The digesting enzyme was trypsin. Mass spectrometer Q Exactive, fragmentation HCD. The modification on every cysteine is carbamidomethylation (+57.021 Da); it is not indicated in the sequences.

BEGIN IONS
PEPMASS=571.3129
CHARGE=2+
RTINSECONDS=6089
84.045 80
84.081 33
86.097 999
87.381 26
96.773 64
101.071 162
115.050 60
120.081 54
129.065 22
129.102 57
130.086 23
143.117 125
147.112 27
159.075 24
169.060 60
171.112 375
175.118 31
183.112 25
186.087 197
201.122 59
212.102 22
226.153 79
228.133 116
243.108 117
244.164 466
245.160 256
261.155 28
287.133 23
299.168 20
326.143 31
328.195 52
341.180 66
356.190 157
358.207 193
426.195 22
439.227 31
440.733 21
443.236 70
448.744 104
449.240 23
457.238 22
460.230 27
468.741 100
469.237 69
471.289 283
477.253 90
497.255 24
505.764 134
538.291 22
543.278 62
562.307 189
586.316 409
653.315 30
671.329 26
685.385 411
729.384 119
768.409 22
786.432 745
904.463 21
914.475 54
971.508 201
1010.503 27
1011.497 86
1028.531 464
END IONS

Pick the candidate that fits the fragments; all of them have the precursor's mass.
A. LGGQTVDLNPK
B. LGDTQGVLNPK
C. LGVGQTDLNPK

Option A. For the b and y ions, the match counts are 14 for A, 8 for B and 9 for C.

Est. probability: 0.99
Peak annotations: imm Q-NH3 = 84.045, imm K-NH3 = 84.081, imm L/I = 86.097, imm Q = 101.071, GG internal = 115.050, y1-H2O = 129.102, y1-NH3 = 130.086, a2 = 143.117, y1 = 147.112, b2 = 171.112, TV-H2O internal = 183.112, GQ internal = 186.087, TV internal = 201.122, NP internal = 212.102, y2-H2O = 226.153, b3 = 228.133, GGQ internal = 243.108, y2 = 244.164, GQT internal = 287.133, a4 = 328.195, y3-NH3 = 341.180, b4 = 356.190, y3 = 358.207, b5-H2O = 439.227, y8-H2O++ = 448.744, b5 = 457.238, y4 = 471.289, y9-H2O++ = 477.253, y10-H2O++ = 505.764, b6-H2O = 538.291, prec-H2O++ = 562.307, y5 = 586.316, b7-H2O = 653.315, b7 = 671.329, y6 = 685.385, y7 = 786.432, y9 = 971.508, y10-NH3 = 1011.497, y10 = 1028.531